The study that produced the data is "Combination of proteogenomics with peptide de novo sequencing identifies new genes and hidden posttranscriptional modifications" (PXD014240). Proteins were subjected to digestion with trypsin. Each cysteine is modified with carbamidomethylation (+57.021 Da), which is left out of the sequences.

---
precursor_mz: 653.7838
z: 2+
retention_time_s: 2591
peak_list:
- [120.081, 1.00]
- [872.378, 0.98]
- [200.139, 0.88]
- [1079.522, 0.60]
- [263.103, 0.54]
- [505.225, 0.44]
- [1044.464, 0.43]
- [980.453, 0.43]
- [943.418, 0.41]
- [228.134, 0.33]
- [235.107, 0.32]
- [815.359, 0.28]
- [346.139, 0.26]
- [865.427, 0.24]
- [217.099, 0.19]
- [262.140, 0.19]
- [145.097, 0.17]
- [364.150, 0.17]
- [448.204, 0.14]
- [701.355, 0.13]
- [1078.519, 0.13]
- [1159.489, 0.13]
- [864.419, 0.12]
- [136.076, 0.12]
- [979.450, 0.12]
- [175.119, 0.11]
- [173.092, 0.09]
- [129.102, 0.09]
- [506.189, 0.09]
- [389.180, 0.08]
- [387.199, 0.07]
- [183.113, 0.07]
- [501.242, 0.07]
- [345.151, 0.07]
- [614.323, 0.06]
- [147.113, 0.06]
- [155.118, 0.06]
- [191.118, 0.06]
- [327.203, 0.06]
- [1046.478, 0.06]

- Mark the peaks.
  [(147.113, "y1 +K"), (262.140, "y2 +D"), (448.204, "y4 +GE"), (505.225, "y5 +G"), (815.359, "y7 +YF"), (872.378, "y8 +G"), (943.418, "y9 +A"), (1044.464, "y10 +T"), (1159.489, "y11 +D"), (263.103, "b2 +FD"), (364.150, "b3 +T"), (129.102, "y1-H2O"), (346.139, "b3-H2O"), (235.107, "a2"), (145.097, "internal-TA-CO"), (173.092, "internal-TA"), (120.081, "immonium F"), (136.076, "immonium Y")]

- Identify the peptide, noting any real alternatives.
  FDTAGYFGGEDK
Reliability: 99%

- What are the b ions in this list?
  b2 and b3.